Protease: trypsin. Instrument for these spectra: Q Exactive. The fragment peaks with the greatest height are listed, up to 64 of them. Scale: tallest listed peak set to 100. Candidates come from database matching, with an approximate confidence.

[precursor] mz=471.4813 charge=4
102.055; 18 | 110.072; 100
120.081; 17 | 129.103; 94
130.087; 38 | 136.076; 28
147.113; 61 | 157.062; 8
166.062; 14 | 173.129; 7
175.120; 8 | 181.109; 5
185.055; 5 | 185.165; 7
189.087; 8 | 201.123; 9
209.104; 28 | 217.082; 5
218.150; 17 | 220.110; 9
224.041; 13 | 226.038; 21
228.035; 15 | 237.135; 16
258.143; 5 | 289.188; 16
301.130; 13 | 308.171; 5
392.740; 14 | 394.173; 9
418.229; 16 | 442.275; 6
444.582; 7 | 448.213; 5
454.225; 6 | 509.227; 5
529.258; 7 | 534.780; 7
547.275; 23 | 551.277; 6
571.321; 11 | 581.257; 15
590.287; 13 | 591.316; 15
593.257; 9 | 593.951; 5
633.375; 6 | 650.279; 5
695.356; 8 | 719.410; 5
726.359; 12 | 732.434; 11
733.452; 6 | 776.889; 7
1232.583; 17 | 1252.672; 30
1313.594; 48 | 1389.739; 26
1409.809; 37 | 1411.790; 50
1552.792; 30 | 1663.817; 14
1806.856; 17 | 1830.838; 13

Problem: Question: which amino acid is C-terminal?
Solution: Lysine (K)

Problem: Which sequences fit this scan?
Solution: {"NSEYHALRHEVEEAAK": "99%"}

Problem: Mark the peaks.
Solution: 102.055 (Imm-E), 110.072 (Imm-H), 129.103 (y1-H2O), 130.087 (y1-NH3), 136.076 (Imm-Y), 147.113 (y1), 181.109 (HA-CO internal), 185.055 (b2-NH3), 189.087 (SE-CO internal), 201.123 (y2-NH3), 209.104 (HA internal), 217.082 (SE internal), 218.150 (y2), 289.188 (y3), 301.130 (YH internal), 418.229 (y4), 448.213 (y8-NH3++), 529.258 (y5-H2O), 534.780 (y9++), 547.275 (y5), 590.287 (y15+++), 591.316 (y10++), 695.356 (y12++), 776.889 (y13++), 1252.672 (y11), 1389.739 (y12), 1552.792 (y13), 1663.817 (y14-H2O)

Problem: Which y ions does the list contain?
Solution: y1, y2, y3, y4, y5, y9, y10, y11, y12, y13 and y15.

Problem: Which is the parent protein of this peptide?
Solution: Flavohemoprotein (hmp, P49852), residues 298 to 313.

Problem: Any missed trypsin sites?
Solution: Total missed: 1 (after R8).